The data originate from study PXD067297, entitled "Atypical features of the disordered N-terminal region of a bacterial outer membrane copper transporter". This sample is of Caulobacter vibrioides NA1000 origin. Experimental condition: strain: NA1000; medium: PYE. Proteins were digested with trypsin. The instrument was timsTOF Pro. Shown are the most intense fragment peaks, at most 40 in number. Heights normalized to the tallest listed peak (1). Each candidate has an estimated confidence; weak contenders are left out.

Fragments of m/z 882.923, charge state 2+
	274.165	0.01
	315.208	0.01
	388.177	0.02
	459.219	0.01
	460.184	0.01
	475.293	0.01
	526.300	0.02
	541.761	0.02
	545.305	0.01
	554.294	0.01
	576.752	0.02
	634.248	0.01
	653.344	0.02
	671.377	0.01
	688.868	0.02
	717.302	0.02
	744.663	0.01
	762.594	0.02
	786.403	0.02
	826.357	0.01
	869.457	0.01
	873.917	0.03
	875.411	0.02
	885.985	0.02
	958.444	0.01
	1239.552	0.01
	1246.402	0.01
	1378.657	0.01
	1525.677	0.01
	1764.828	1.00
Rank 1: TASGAALVDGNPFPNAPK plus a potassium ion in place of a proton (+37.956 Da), site not determined
Confidence in the match: possible, 40%
Other contenders: nothing close
Interpreted peaks: 315.21 y3; 388.18 b5; 459.22 b6; 526.30 y5; 554.29 b7-H2O; 671.38 b8; 873.92 precursor-H2O++; 1239.55 b13